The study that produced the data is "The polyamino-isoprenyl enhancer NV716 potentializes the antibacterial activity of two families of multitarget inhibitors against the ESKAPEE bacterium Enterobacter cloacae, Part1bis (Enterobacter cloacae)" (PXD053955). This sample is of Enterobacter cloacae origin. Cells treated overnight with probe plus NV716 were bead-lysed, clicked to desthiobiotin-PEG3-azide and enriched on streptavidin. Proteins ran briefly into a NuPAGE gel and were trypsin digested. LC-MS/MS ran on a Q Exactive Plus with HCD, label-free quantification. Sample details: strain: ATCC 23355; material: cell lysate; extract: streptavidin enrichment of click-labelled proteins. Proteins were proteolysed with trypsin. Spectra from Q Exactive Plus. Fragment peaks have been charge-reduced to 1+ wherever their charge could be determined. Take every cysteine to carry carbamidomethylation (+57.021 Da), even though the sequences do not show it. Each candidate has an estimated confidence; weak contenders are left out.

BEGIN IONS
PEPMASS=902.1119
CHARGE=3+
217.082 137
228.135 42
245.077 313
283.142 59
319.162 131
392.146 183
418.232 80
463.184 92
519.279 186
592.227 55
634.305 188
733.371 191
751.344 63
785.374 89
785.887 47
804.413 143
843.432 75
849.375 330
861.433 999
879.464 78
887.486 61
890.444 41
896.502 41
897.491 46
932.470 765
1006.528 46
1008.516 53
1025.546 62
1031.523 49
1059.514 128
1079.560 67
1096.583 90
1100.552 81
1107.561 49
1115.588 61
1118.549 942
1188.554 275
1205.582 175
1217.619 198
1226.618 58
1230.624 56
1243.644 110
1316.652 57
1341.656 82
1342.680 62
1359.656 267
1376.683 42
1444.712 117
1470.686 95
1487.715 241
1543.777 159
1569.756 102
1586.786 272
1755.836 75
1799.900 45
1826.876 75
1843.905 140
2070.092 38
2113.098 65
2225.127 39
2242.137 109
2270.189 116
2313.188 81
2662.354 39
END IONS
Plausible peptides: {"DEFAETRPLEK[+43.0058]QVWAGAVDTVGDK": "90%"}
Molecular formula: C118H182N32O41 | Calculated monoisotopic mass: 2703.3140 Da | Precursor error: -0.1 ppm | Bond coverage: 19 of 23 | Observed mass: 2703.314 Da
Peak labels: a(2) at 217.082; int(QV) at 228.135; b(2) at 245.077; y(3) at 319.162; b(3) at 392.146; y(4) at 418.232; b(4) at 463.184; y(5) at 519.279; b(5) at 592.227; y(6) at 634.305; y(7) at 733.371; y(8) at 804.413; b(7) at 849.375; y(9) at 861.433; y(10) at 932.470; y(18)(2+) at 1006.528; a(9) at 1031.523; b(9) at 1059.514; y(11) at 1118.549; b(10) at 1188.554; y(12) at 1217.619; y(22)(2+) at 1230.624; b(11)-H2O at 1341.656; b(11) at 1359.656; b(12)-NH3 at 1470.686; b(12) at 1487.715; b(13)-NH3 at 1569.756; b(13) at 1586.786; b(14)-NH3 at 1755.836; b(15)-NH3 at 1826.876; b(15) at 1843.905; y(19) at 2113.098; y(20)-NH3 at 2225.127; y(20) at 2242.137; y(21) at 2313.188